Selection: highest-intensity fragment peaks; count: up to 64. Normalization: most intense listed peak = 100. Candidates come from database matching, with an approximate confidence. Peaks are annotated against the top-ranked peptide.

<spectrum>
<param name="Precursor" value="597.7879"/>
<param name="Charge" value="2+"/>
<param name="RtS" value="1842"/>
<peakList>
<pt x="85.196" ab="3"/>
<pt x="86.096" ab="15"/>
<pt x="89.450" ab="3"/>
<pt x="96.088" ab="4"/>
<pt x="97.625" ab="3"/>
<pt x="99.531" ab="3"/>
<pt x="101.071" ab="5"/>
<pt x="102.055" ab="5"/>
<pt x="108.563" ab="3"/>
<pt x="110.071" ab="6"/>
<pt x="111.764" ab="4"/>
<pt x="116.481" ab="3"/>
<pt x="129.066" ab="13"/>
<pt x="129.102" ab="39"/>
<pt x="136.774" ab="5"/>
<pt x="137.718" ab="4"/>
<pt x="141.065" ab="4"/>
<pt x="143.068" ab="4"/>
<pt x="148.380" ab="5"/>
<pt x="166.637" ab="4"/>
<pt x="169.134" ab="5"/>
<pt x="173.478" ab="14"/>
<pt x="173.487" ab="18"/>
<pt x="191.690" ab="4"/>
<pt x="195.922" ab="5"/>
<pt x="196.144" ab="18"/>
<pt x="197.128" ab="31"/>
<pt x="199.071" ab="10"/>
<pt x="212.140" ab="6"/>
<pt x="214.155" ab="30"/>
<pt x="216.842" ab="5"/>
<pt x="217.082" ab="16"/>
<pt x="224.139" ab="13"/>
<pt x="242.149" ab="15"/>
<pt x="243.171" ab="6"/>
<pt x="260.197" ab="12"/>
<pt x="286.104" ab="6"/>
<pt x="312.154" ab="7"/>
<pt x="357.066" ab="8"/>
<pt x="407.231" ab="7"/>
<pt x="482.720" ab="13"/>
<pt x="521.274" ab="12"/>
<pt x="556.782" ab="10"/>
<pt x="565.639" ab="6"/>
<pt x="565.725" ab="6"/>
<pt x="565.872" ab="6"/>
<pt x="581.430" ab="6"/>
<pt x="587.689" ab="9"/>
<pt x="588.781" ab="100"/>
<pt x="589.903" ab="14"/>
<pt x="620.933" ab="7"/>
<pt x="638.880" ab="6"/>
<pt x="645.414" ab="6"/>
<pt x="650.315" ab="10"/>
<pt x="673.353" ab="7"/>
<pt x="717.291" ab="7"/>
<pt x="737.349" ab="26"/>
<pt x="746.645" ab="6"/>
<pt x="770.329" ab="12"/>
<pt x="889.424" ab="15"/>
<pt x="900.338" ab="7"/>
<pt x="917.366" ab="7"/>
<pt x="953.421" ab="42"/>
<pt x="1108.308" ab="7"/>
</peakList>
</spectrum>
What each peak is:
  260.20 y_2 +KL
  407.23 y_3 +M(+15.99)
  521.27 y_4 +N
  650.32 y_5 +E
  737.35 y_6 +S
  953.42 y_8 +SE
  242.15 b_2 +QL
  243.17 y_2-NH3
  673.35 y_6-CH4SO
  889.42 y_8-CH4SO
  224.14 b_2-H2O
  312.15 b_3-NH3
  770.33 b_7-H2O
  917.37 b_8-H2O
  101.07 a_1
  214.16 a_2
  588.78 parent-H2O^2+
  199.07 SE-H2O internal
  217.08 SE internal
  86.10 immonium L/I
  102.06 immonium E
Best candidate: QLSESENM(+15.99)KL
Assignment confidence: 0.99
Could also be: nothing close
Mods: oxidation on M8; Chemical formula: C48H83N13O20S; Theoretical neutral mass: 1193.5598 Da; Matched intensity: 52%; Bond coverage: 6 of 9; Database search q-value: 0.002

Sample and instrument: Derived from Homo sapiens. Conditions of this sample: run type: fraction series; strain: SK-N-MC expressing HLA-A*02:01; material: cells; health: Ewing sarcoma; treatment: interferon gamma; dose: 100 IU/mL; time: 24 h; extract: HLA class I peptides (bb7.2 immunoprecipitation); fraction: 6. Enzyme: none (no digestion step). MS2 spectra: HCD, acquired on Orbitrap Fusion.